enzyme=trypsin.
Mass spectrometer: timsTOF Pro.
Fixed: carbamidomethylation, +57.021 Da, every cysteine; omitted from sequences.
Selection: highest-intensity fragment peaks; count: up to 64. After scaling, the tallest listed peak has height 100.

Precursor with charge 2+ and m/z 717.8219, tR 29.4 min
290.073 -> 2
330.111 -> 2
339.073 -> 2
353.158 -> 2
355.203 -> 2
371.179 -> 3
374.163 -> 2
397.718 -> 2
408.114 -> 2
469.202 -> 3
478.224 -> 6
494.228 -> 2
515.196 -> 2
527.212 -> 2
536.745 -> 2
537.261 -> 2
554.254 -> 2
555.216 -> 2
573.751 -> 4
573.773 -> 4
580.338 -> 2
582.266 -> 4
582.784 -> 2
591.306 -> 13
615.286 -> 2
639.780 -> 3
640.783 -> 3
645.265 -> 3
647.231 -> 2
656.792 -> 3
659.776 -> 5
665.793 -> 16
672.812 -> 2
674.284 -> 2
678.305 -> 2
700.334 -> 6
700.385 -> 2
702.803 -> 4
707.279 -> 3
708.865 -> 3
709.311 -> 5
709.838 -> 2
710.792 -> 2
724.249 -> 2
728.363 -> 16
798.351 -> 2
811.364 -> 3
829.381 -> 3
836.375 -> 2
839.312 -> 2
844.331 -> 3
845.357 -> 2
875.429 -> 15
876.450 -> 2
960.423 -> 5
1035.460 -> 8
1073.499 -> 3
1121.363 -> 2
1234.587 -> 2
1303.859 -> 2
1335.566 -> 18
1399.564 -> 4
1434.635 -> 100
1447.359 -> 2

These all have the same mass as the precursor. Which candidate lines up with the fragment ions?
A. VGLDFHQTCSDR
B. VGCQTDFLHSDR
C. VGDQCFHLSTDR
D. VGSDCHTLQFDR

Pick C, VGDQCFHLSTDR.

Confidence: firm
Assignments: [(374.163, "y3-NH3"), (478.224, "y4"), (573.751, "y9-NH3++"), (582.266, "y9++"), (591.306, "y5"), (639.780, "y10++"), (659.776, "y11-NH3++"), (707.279, "b6"), (709.311, "precursor-NH3++"), (728.363, "y6"), (844.331, "b7"), (875.429, "y7"), (1035.460, "y8"), (1335.566, "y11"), (1434.635, "precursor")]